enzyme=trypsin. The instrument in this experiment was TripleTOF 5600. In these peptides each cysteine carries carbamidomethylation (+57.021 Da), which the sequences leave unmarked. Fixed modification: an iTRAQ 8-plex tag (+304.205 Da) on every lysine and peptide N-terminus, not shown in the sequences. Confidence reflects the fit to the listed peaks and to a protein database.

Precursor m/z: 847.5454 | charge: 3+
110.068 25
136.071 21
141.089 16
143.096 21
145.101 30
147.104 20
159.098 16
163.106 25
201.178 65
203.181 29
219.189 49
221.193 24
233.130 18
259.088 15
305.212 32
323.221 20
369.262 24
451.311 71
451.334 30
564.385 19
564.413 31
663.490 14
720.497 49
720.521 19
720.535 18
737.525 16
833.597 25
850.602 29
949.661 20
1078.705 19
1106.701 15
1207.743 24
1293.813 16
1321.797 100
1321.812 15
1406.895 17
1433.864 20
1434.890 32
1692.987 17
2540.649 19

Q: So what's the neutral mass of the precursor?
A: Neutral mass = 3 × (m/z − 1.00728) = 2539.614 Da.

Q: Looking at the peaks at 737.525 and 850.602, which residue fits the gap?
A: It works out to 113.077, which fits leucine or isoleucine (L/I) (residue mass 113.084).

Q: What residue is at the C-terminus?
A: K, that is, lysine.

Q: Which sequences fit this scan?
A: KLVEENITTAIGVLK
Certainty: 99%
Lower-ranked matches: n/a

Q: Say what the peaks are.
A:
- 1321.80: b6
- 451.31: y1
- 720.50: y4
- 1434.89: b7
- 305.21: intact tag
- 564.41: y2
- 850.60: b2
- 369.26: b1++
- 1207.74: b5
- 949.66: b3
- 1078.71: b4
- 1406.90: a7
- 737.53: b1
- 1106.70: y8

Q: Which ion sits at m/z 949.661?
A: It is b3 at m/z 949.661: the first 3 residues (KLV), charge 1+.

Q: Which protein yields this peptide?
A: Protein TIC110 (Ahy_B07g087254, A0A444YBN6), residues 336 to 350; number of other genes with the same peptide: 1.